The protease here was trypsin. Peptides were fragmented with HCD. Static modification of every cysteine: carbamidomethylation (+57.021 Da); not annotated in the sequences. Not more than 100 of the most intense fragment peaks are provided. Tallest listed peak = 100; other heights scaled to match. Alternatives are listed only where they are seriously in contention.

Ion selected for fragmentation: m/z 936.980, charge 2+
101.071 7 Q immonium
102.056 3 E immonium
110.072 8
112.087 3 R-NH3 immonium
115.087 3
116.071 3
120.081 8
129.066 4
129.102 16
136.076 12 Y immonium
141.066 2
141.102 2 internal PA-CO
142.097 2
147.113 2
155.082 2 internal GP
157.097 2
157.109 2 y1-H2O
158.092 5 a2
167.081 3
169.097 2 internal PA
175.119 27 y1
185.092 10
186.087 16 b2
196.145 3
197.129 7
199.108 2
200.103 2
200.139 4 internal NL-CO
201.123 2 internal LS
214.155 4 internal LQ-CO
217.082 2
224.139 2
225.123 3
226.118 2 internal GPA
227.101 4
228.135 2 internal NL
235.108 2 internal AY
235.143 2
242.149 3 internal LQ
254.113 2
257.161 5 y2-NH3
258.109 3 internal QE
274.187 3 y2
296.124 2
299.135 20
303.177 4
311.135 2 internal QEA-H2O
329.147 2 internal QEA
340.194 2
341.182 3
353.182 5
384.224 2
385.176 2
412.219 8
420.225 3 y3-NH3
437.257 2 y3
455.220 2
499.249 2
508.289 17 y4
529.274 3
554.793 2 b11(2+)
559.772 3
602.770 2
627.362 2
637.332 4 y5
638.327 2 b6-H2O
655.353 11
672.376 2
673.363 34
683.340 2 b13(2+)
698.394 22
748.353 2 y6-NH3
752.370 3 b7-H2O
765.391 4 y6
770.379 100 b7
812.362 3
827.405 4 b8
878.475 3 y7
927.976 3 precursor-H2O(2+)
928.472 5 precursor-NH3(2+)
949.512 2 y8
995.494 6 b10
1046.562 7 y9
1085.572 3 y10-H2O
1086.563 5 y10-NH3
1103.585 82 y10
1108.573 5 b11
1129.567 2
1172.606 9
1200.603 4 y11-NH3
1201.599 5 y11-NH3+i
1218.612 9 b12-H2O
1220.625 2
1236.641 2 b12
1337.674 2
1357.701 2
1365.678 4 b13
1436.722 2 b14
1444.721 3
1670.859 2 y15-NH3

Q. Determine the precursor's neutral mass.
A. 1871.945 Da, from (m/z − 1.00728) × 2.

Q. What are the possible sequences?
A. (+43.01)-AANLSRNGPALQEAYVR (90%)

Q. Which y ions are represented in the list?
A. y1, y2, y3, y4, y5, y6, y7, y8, y9 and y10.